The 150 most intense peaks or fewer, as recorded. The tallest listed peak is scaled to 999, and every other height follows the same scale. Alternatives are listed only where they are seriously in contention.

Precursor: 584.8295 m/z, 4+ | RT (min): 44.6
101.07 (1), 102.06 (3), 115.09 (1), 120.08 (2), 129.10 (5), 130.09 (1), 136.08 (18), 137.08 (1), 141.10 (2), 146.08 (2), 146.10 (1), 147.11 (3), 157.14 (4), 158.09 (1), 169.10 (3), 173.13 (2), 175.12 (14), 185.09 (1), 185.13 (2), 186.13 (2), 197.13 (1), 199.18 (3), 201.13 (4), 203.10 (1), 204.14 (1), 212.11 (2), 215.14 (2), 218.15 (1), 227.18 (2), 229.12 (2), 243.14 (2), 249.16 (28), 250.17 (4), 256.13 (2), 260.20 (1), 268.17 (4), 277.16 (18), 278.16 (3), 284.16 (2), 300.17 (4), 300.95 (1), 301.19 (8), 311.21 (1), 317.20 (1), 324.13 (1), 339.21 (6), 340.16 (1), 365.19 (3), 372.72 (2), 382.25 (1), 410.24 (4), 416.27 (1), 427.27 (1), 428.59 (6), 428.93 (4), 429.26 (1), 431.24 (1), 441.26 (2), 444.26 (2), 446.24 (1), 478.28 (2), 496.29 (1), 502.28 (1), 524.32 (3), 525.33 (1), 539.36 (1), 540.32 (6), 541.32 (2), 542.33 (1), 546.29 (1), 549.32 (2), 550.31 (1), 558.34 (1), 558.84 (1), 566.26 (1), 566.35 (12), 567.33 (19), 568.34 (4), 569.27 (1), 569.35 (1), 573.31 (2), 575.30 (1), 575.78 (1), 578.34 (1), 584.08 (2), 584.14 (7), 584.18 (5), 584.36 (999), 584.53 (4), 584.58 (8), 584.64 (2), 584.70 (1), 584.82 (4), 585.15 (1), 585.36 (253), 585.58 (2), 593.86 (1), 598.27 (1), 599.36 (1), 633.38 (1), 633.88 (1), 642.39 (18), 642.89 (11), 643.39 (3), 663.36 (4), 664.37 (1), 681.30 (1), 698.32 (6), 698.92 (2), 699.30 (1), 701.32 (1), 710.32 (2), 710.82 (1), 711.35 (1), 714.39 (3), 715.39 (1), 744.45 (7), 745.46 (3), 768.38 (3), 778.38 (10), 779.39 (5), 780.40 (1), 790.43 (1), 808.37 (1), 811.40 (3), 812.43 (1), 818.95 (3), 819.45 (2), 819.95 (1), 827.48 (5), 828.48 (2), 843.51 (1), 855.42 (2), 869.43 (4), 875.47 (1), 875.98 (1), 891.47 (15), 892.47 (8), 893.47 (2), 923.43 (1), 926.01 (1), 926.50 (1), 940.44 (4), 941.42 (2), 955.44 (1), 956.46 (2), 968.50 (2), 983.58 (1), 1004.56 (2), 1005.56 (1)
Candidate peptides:
- NPQTGAEIEIPASK(cam)VPAFKPGK (prob. 0.70)
Precursor neutral mass: 2335.289 Da
Fragment annotation: 642.39 = y12(2+), 642.89 = y12(2+) 13C, 301.19 = y3, 744.45 = y7, 698.32 = b7, 428.59 = y12(3+), 540.32 = PASK(cam)V internal, 129.10 = y1-H2O, 940.44 = b9, 584.82 = p(4+), 268.17 = VPA internal, 428.93 = y12(3+) 13C, 102.06 = immonium E, 811.40 = b8, 147.11 = y1, 643.39 = y12(2+) 13C2, 745.46 = y7 13C, 120.08 = immonium F, 541.32 = PAFKP internal, 256.13 = PAS internal, 215.14 = y4(2+), 212.11 = b2, 444.26 = PAFK internal, 372.72 = y7(2+), 186.13 = y2-H2O, 284.16 = y3-NH3, 698.92 = y13(2+), 130.09 = y1-NH3, 101.07 = immonium Q, 593.86 = y11(2+), 843.51 = y8, 923.43 = b9-NH3, 569.27 = b6, 340.16 = b3, 633.38 = y12-H2O(2+), 429.26 = y12(3+) 13C2, 558.34 = y10(2+), 681.30 = b7-NH3, 382.25 = K(cam)VP internal, 204.14 = y2, 633.88 = y12-H2O(2+) 13C, 558.84 = y10(2+) 13C

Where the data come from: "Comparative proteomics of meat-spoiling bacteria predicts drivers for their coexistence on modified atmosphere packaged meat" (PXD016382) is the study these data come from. Sample conditions: material: bacterial cells; medium: meat simulation medium; time: exponential growth phase. Digestion: trypsin. Which instrument and fragmentation? Q Exactive HF-X and HCD.